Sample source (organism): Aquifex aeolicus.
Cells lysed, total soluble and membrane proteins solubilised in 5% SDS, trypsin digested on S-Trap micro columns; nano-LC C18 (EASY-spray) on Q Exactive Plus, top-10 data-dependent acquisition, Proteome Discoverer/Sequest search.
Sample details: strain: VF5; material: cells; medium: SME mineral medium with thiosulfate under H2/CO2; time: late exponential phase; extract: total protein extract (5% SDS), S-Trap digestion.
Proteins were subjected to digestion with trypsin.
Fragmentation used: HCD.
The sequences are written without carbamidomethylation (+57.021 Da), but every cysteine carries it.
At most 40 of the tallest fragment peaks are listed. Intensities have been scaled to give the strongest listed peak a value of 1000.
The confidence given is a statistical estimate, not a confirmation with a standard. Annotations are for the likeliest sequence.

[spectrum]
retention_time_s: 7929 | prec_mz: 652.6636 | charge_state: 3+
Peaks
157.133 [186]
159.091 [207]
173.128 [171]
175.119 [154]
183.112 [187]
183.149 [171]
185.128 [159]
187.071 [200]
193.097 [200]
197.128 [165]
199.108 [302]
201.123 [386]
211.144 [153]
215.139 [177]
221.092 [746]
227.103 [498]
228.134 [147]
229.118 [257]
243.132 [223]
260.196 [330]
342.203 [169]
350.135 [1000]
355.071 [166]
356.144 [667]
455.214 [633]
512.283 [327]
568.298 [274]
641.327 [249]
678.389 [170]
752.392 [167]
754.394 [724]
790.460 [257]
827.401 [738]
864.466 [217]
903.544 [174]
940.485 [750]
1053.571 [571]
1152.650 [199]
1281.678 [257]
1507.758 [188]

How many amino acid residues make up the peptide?
16 residues in total.

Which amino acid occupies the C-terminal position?
Lysine, K.

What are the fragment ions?
y2 +LK 260.196
y4 +HD 512.283
y5 +E 641.327
y6 +W 827.401
y7 +I 940.485
y8 +I 1053.571
y9 +V 1152.650
y10 +E 1281.678
y12 +PE 1507.758
y12 2+ 754.394
b2 +YG 221.092
b3 +E 350.135
a2 193.097
internal GE 187.071
internal VP 197.128
internal PE-CO 199.108
internal EV-CO 201.123
internal PE 227.103
internal EV 229.118
internal EVI 342.203
internal PEE 356.144
internal EVPE 455.214
internal PEEVI 568.298
W immonium 159.091

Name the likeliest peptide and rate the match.
1. YGEVPEEVIIWEHDLK | 0.99

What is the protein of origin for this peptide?
PUA domain-containing protein (aq_2071, O67850), residues 172 to 187.

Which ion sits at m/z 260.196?
At m/z 260.196 the ion is y2, which denotes the last 2 residues (LK), charge 1+.

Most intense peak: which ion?
m/z 350.135 is identified as b3, representing the first 3 residues (YGE), charge 1+.